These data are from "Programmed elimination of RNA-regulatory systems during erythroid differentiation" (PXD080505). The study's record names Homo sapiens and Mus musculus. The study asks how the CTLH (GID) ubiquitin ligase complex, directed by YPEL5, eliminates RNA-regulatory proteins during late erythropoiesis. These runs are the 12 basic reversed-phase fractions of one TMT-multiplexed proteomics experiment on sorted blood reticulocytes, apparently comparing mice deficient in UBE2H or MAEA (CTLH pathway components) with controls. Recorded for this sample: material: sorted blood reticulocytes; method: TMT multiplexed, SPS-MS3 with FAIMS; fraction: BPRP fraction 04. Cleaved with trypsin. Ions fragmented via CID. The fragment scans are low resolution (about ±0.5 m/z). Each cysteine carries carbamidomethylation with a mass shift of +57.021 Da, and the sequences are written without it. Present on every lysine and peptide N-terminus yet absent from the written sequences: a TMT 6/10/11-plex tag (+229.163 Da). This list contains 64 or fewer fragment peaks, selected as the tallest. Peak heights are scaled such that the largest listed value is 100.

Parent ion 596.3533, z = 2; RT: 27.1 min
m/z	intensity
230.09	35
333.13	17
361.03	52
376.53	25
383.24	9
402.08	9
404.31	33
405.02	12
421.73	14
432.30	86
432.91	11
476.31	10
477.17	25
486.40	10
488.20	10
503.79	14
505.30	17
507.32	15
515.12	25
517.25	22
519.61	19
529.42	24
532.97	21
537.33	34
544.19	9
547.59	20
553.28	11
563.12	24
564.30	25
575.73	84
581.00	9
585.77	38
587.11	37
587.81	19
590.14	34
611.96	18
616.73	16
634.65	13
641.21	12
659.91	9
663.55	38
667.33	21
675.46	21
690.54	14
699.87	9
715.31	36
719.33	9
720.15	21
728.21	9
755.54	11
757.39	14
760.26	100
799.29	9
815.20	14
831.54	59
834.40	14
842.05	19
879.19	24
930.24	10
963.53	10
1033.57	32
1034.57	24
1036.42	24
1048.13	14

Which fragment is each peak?
663.55 [y4], 760.26 [y5], 831.54 [y6], 361.03 [b1], 432.30 [b2], 529.42 [b3], 333.13 [a1], 404.31 [a2], 587.11 [precursor-H2O 2+]

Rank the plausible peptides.
MAPMVGK
Estimated probability: 0.90

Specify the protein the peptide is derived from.
Serine/threonine-protein phosphatase 4 regulatory subunit 1 (PPP4R1, Q8TF05, Homo sapiens), residues 200 to 206 (other genes whose proteins hold it: 1).